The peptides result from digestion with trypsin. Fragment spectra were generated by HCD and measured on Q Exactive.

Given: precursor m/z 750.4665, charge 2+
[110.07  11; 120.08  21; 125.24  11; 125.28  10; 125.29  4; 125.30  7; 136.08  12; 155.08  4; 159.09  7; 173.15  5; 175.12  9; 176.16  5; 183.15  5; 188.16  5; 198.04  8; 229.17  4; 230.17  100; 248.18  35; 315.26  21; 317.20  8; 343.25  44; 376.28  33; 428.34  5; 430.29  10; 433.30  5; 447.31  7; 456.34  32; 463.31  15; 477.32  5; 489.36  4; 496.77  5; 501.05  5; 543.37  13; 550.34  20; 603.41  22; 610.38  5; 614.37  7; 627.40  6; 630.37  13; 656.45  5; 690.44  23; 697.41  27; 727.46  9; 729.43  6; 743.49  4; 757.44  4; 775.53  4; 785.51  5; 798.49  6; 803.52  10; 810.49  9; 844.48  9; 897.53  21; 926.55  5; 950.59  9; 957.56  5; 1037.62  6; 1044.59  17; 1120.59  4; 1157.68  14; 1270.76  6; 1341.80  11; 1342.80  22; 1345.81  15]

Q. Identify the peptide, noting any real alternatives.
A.
* [TMT6plex]-LLFSIFSSK[TMT6plex] (confidence 99%)

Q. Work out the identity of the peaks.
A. 120.08 [imm F]; 230.17 [whole tag]; 315.26 [a1]; 343.25 [b1]; 376.28 [y1]; 428.34 [a2]; 456.34 [b2]; 463.31 [y2]; 550.34 [y3]; 603.41 [b3]; 690.44 [b4]; 697.41 [y4]; 775.53 [a5]; 785.51 [b5-H2O]; 803.52 [b5]; 810.49 [y5]; 897.53 [y6]; 950.59 [b6]; 1037.62 [b7]; 1044.59 [y7]; 1157.68 [y8]

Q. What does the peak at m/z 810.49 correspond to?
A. Identity of m/z 810.49: y5 - the last 5 residues (IFSSK), charge 1+.

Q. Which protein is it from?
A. NADH-cytochrome b5 reductase (LOC115532316, A0A8C5AF83), residues 22 to 30.